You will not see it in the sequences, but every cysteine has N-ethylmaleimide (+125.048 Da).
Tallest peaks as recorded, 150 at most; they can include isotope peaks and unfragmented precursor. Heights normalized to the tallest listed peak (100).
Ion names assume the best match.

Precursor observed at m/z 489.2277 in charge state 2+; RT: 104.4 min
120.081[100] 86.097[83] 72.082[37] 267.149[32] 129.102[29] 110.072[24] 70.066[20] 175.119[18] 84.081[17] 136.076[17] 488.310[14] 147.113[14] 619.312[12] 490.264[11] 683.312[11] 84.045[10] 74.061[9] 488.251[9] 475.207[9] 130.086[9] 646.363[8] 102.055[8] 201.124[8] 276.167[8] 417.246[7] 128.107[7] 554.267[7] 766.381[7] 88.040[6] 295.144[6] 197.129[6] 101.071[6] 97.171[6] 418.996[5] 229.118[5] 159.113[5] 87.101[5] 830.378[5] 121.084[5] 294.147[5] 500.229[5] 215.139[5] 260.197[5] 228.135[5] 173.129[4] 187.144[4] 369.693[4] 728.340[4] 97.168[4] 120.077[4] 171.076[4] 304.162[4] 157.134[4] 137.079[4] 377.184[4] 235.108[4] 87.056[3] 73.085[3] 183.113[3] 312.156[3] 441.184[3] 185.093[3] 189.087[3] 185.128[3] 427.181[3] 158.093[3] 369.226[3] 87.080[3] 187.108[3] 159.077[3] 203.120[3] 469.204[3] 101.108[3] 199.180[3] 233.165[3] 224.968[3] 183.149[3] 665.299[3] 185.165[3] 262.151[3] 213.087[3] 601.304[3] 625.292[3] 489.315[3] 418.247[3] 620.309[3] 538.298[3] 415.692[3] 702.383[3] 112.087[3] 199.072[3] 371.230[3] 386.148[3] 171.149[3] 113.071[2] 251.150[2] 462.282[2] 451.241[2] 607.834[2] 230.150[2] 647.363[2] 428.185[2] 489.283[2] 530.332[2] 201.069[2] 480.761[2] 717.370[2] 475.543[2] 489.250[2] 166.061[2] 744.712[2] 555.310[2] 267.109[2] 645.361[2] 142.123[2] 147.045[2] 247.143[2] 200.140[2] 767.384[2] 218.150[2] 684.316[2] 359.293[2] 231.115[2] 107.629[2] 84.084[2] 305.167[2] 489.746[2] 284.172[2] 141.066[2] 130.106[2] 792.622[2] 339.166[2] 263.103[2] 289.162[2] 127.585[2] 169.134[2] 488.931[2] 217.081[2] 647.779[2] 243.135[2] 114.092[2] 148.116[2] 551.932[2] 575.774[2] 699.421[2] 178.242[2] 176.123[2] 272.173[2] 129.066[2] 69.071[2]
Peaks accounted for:
* 147.113 = y1 +K
* 294.147 = y2 +M(ox)
* 441.184 = y3 +M(ox)
* 554.267 = y4 +L
* 683.312 = y5 +E
* 830.378 = y6 +F
* 415.692 = y6++
* 295.144 = b2 +FF
* 129.102 = y1-H2O
* 130.086 = y1-NH3
* 230.150 = y2-CH4SO
* 377.184 = y3-CH4SO
* 619.312 = y5-CH4SO
* 665.299 = y5-H2O
* 766.381 = y6-CH4SO
* 620.309 = b5-CH4SO
* 267.149 = a2
* 84.045 = imm(E-H2O)
* 84.081 = imm(K-NH3)
* 86.097 = imm(L/I)
* 101.108 = imm(K)
* 102.055 = imm(E)
* 120.081 = imm(F)
* 87.101 = imm(L/I) iso1
* 121.084 = imm(F) iso1
* 130.106 = y1-H2O iso1
* 148.116 = y1 iso1
* 684.316 = y5 iso1
* 767.384 = y6-CH4SO iso1
Candidate: FFELM(ox)M(ox)K
ID confidence: 99%
Modified residues: oxidation on M5 and oxidation on M6 | Elemental formula: C45H68N8O12S2 | Error: +1.1 ppm | Intensity explained: 43% | Source protein: DENN domain-containing protein Crag (Crag, Q9W3D3) | Protein positions: 607-613 | Organism: Drosophila melanogaster | Neutral mass: 976.441 Da

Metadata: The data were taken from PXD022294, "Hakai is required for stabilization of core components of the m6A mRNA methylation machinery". The sample derives from Drosophila melanogaster. Sample details: strain: S2R+; material: cells; genotype: control knockdown (lacZ dsRNA). The proteins had been digested by trypsin. Data were collected with HCD fragmentation on Q Exactive Plus.